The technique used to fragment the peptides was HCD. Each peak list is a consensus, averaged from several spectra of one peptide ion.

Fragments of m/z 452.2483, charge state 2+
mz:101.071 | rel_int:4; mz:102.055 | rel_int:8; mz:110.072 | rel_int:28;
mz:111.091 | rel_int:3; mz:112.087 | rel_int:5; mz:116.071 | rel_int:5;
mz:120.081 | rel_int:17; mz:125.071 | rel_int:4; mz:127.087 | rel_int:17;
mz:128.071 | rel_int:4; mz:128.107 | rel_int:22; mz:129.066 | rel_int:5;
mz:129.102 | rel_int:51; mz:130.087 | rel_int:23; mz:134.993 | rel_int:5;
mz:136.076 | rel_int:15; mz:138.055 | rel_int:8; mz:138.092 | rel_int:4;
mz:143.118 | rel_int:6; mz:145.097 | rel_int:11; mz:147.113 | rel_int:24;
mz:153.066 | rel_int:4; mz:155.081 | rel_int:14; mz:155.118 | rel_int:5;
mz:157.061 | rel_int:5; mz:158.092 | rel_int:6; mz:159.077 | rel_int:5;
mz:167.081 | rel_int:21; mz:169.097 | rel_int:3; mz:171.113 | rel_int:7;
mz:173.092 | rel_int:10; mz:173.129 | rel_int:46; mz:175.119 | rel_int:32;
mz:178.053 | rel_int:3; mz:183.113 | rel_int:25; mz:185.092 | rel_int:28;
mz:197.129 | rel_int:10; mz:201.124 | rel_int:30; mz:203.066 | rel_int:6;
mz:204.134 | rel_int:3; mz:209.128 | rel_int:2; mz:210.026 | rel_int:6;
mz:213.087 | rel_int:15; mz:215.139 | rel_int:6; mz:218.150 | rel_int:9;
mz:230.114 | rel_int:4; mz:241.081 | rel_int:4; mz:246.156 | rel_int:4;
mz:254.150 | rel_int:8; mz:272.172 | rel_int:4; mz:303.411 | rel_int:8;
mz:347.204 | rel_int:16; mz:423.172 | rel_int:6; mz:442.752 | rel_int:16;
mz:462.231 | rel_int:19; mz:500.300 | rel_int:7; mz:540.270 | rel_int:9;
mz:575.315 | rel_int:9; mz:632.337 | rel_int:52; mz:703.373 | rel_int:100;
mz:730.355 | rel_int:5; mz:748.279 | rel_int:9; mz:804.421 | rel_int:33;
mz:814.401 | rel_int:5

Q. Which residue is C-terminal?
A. R, that is, arginine.

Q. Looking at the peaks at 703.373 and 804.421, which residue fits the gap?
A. Gap of 101.048 observed, consistent with residue mass 101.048 for threonine (T).

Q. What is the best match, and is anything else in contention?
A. VTAGLDTAR, 99%

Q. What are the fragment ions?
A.
ion	m/z
int(AG-CO)	101.07
immonium R-NH3	112.09
int(AG)	129.07
int(GL-CO)	143.12
int(TA-CO)	145.10
int(TA-H2O)	155.08
y1-NH3	158.09
int(GL)	171.11
int(TA)	173.09
a2	173.13
y1	175.12
b2-H2O	183.11
b2	201.12
int(TAG)	230.11
y2	246.16
b3-H2O	254.15
y3	347.20
y4	462.23
y5	575.32
y6	632.34
y7	703.37
y8	804.42

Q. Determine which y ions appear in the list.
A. y1, y2, y3, y4, y5, y6, y7 and y8.

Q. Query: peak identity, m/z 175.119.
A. You are looking at y1 at m/z 175.119, which corresponds to the last residue (R), charge 1+.

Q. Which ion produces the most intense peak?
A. The peak at m/z 703.373 comes from y7, that is, the last 7 residues (AGLDTAR), charge 1+.